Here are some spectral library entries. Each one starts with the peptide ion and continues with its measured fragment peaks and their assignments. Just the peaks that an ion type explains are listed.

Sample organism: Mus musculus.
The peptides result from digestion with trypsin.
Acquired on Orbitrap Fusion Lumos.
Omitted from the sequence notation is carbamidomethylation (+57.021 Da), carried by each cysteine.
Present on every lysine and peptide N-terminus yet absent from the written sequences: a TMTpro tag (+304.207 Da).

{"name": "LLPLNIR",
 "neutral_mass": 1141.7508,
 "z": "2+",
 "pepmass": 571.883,
 "masses": [158.092,175.118,271.176,288.202,305.214,385.218,390.303,418.297,531.381,595.355,612.381,708.438,725.465,741.517,855.559,1142.756],
 "heights": [4,30,5,6,20,10,10,32,51,23,19,5,13,10,13,100],
 "annotation": ["y1-NH3","y1","y2-NH3","y2","intact tag","y3-NH3","a1","b1","b2","y5-NH3","y5","y6-NH3","y6","b4","b5","precursor"]}
ID confidence: 95%

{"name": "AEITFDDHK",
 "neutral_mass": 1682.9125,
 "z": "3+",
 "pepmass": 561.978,
 "masses": [110.071,120.080,305.214,376.251,451.319,477.298,505.293,588.377,618.377,701.414,703.404,719.425,818.430,965.499,981.520,1096.544],
 "heights": [31,17,30,13,100,4,27,23,20,7,9,10,5,6,4,9],
 "annotation": ["H immonium","F immonium","intact tag","b1","y1","a2","b2","y2","b3","b4-H2O","y3","b4","y4","y5","b6","b7"]}
ID confidence: 99%

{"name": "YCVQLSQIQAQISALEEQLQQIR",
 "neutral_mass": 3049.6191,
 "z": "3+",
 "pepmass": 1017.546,
 "masses": [175.118,200.102,201.122,214.154,216.097,225.122,228.133,240.097,242.149,243.133,258.107,288.202,305.213,311.170,313.186,328.160,329.181,370.207,416.260,468.276,527.292,544.318,628.306,648.848,657.402,699.379,727.374,785.460,827.438,855.432,914.501,940.521,968.516,1037.537,1043.543,1055.547,1156.627,1165.596,1183.605,1227.664,1296.687,1314.696,1424.749,1427.777,1555.837,1626.871,1737.910,1754.928],
 "heights": [23,8,4,6,8,6,5,5,15,4,4,8,8,8,4,6,6,8,11,16,5,14,45,8,8,7,64,15,6,100,22,5,52,22,26,23,25,16,24,21,23,63,6,23,14,14,5,7],
 "annotation": ["y1","internal QA","internal LS","internal QL-CO","internal SQ","internal LE-H2O","internal VQ","internal EQ-H2O","internal QL","internal LE","internal EQ","y2","intact tag","internal QLS-H2O","internal IQA","internal QAQ","internal QLS","internal QIQ","y3","b1","y4-NH3","y4","b2","y11-H2O++","y5","a3","b3","y6","a4","b4","y7","a5","b5","b6-H2O","y8","b6","y9","b7-H2O","b7","y10","b8","y11","b9","y12","y13","y14","y15-NH3","y15"]}
ID confidence: 99%